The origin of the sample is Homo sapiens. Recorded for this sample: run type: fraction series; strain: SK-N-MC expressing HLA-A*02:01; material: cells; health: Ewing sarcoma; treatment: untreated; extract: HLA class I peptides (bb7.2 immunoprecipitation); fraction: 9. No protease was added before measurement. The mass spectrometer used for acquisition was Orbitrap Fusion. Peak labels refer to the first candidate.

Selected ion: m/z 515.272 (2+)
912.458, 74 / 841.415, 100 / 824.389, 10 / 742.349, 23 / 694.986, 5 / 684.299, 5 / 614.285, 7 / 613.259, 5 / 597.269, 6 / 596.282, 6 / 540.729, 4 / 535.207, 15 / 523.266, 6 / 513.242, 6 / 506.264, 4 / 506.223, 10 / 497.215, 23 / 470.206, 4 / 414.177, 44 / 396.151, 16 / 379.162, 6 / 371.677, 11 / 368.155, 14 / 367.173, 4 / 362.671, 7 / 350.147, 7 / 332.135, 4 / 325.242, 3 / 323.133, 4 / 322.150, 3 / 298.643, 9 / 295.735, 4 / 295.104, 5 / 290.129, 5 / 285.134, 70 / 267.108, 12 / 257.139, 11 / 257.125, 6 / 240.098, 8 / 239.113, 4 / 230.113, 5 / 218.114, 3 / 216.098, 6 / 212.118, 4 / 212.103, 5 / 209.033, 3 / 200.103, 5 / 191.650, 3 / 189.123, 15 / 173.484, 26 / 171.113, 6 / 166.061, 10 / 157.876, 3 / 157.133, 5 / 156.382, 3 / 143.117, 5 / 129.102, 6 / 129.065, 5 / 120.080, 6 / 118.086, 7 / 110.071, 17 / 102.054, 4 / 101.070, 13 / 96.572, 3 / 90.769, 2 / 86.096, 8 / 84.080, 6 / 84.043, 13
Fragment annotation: y1 +V at 118.09, y2 +A at 189.12, b2 +QQ at 257.13, b4 +QQ at 513.24, b5 +T at 614.29, b6 +Q at 742.35, b7 +V at 841.42, b8 +A at 912.46, y2-18 at 171.11, b2-18 at 239.11, b2-17 at 240.10, b3-18 at 367.17, b3-17 at 368.16, b5-18 at 596.28, b5-17 at 597.27, b7-17 at 824.39, a1 at 101.07, precursor-18^2 at 506.26, internal-QT-18 at 212.10, internal-QT at 230.11, imm(Q-17) at 84.04
Top hit: QQQQTQVAV (confidence 99%)
Modified residues: none; Theoretical neutral mass: 1028.5251 Da; Bond coverage: 6 of 8; Source protein: Carboxyl-terminal PDZ ligand of neuronal nitric oxide synthase protein (NOS1AP, O75052); Location: 303-311; Neutral mass: 1028.529 Da